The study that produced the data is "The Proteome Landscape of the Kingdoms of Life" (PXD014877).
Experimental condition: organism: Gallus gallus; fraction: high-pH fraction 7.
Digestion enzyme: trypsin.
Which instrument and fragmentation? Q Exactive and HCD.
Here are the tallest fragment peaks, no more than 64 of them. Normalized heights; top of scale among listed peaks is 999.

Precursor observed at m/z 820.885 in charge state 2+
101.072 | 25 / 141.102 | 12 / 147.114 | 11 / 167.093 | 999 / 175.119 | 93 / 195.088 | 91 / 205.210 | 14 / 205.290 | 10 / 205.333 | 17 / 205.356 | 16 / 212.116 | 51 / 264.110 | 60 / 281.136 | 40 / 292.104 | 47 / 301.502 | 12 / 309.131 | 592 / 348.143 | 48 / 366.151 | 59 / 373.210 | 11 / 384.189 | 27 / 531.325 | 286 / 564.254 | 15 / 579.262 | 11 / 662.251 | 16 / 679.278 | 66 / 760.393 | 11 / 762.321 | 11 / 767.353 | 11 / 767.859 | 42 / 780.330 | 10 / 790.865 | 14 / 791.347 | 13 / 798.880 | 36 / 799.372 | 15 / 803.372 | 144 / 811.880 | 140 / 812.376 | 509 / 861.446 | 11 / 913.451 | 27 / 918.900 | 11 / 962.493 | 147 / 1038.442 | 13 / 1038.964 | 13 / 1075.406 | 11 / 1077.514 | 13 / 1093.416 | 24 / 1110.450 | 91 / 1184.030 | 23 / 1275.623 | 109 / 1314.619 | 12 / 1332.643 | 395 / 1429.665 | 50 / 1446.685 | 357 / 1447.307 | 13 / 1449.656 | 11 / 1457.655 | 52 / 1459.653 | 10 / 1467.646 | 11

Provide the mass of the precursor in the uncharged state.
A neutral mass of 1639.755 Da follows from (m/z − 1.00728) × 2.

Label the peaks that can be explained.
y(1) +R 175.119 | y(5) 531.325 | y(7) +ND 760.393 | y(8) +T 861.446 | y(9) +T 962.493 | y(10) +D 1077.514 | y(12) +PT 1275.623 | y(13) +G 1332.643 | y(14) +N 1446.685 | b(2) +H(cam)N 309.131 | b(3) +G 366.151 | b(5) +PT 564.254 | b(6) +D 679.278 | b(7) +T 780.330 | b(10) +TND 1110.450 | y(13)-H2O 1314.619 | y(14)-NH3 1429.665 | b(2)-NH3 292.104 | b(3)-H2O 348.143 | b(6)-NH3 662.251 | b(7)-H2O 762.321 | b(10)-NH3 1093.416 | a(1) 167.093 | a(2) 281.136 | precursor-H2O 2+ 811.880 | precursor-NH3 2+ 812.376

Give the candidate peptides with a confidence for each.
H(cam)NGPTDTTNDGTVVR
Reliability: 90%